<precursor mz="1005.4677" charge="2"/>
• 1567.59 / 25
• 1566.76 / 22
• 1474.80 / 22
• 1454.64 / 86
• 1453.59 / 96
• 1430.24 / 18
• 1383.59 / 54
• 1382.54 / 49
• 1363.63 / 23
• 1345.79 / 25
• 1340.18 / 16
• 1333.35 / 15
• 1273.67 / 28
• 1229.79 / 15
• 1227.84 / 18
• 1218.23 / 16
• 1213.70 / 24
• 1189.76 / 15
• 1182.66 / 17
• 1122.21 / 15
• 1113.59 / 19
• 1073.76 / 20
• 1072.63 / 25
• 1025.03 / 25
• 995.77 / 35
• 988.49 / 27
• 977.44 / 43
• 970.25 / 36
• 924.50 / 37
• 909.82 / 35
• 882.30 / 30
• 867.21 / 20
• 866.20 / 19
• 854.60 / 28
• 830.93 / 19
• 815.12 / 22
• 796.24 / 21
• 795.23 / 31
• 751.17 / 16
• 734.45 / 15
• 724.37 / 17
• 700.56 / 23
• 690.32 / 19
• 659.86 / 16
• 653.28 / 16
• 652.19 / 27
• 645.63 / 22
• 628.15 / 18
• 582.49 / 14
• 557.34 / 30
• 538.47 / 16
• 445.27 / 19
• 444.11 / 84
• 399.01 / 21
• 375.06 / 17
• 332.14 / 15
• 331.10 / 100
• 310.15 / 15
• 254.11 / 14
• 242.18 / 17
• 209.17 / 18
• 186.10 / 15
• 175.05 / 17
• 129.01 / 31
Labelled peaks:
| m/z | ion |
|---|---|
| 310.15 | y2 |
| 538.47 | y4 |
| 724.37 | y6 |
| 795.23 | y7 |
| 924.50 | y8 |
| 1382.54 | y12 |
| 1453.59 | y13 |
| 1566.76 | y14 |
| 331.10 | b3 |
| 444.11 | b4 |
| 557.34 | b5 |
| 628.15 | b6 |
| 129.01 | y1-H2O |
| 175.05 | a2 |
| 445.27 | b4 iso1 |
| 1454.64 | y13 iso1 |
| 1567.59 | y14 iso1 |
Proposed peptides:
1. SDQIIASNEQEAADDLYK [99%]
Calculated mass: 2008.9225 Da
Precursor mass error: -0.8 ppm
Bonds covered: 9 of 17
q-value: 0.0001
Precursor neutral mass: 2008.921 Da

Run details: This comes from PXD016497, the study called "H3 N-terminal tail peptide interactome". In terms of species, the sample is from Xenopus laevis. Recorded for this sample: material: egg extract; extract: biotinylated H3.3 N-terminal tail peptide pull-down, streptavidin beads. The proteins underwent trypsin digestion. For these measurements the instrument was Orbitrap Fusion and fragmentation was done by HCD. Fragments were measured at unit resolution, so match them within 0.5 m/z.